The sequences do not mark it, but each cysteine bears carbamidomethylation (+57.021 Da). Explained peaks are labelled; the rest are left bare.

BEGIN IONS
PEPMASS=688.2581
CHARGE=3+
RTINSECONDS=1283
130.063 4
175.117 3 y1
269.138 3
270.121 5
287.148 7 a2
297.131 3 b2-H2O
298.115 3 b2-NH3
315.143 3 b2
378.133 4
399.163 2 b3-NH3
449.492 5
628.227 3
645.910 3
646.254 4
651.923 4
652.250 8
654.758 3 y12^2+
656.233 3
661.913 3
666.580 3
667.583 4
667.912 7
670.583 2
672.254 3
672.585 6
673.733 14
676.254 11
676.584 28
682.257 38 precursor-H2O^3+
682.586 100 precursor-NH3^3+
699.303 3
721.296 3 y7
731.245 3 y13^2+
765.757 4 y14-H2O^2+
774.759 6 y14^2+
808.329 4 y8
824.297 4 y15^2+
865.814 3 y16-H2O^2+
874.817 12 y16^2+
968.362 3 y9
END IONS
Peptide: QWTVSDWGPCSGSCGQGR with a calcium ion in place of two protons (+37.947 Da) (unlocalised)
How sure: fairly high, 90%
Source protein: ADAMTS-like protein 2 (Adamtsl2, Q7TSK7) | Protein positions: 746-763

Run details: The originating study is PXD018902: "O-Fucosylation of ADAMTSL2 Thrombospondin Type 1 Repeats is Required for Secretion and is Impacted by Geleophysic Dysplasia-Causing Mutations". Taxonomy: Mus musculus. Sample conditions: strain: HEK293T (expression host); material: purified recombinant ADAMTSL2-Myc-6xHis protein. The sample was digested using trypsin. For these measurements the instrument was Q Exactive and fragmentation was done by HCD.